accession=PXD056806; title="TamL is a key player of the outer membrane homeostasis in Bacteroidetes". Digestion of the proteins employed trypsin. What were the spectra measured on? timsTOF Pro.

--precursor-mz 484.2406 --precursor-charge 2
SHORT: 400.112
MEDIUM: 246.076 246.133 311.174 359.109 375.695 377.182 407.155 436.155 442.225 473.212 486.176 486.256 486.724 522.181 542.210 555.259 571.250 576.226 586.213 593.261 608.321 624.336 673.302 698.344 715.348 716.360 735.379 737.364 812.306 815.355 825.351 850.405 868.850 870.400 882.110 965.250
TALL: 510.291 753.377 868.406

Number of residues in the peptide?
It has 8 residues.

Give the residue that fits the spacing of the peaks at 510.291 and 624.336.
The spacing of 114.045 matches asparagine (N), whose residue mass is 114.043.

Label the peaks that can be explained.
m/z 510.291: y4
m/z 624.336: y5 +N
m/z 753.377: y6 +E
m/z 868.406: y7 +D
m/z 735.379: y6-18
m/z 850.405: y7-18
m/z 377.182: NYV internal
m/z 407.155: ENY internal
m/z 522.181: DENY internal

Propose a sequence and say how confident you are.
VDENYVTK
How sure: confident, 99%

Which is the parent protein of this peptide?
VWFA domain-containing protein (SAMN05444388_10998, A0A1M5S2Z8), residues 272 to 279 (not unique: other genes encoding it, 1).